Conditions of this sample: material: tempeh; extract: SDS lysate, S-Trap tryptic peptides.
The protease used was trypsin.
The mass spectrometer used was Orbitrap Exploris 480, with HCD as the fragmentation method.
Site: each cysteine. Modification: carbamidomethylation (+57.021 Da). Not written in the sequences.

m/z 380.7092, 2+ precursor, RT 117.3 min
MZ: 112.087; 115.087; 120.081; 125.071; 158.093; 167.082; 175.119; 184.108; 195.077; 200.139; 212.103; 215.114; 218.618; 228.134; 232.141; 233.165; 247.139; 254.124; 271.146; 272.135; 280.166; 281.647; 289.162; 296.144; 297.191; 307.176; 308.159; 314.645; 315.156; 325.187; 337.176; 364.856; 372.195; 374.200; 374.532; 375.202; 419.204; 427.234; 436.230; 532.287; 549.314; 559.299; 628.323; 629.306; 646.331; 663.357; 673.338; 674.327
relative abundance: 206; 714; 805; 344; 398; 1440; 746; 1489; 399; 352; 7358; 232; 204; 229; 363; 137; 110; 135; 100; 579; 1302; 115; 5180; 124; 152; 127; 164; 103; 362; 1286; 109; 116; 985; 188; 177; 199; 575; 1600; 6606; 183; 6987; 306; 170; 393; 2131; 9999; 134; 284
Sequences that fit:
#1 PNLFGGR (95%)
Molecular formula: C34H53N11O9; Calculated monoisotopic mass: 759.4028 Da; Termini: one end was not made by the enzyme
Labelled peaks: R-NH3 immonium at 112.09 | F immonium at 120.08 | y1-NH3 at 158.09 | y1 at 175.12 | a2 at 184.11 | b2-NH3 at 195.08 | int NL-CO at 200.14 | b2 at 212.10 | y2-NH3 at 215.11 | y4++ at 218.62 | int NL at 228.13 | y2 at 232.14 | y3-NH3 at 272.14 | y3 at 289.16 | a3 at 297.19 | b3-H2O at 307.18 | b3-NH3 at 308.16 | b3 at 325.19 | p-NH3++ at 372.20 | int NLF at 375.20 | y4-NH3 at 419.20 | y4 at 436.23 | y5-NH3 at 532.29 | y5 at 549.31 | y6-NH3 at 646.33 | y6 at 663.36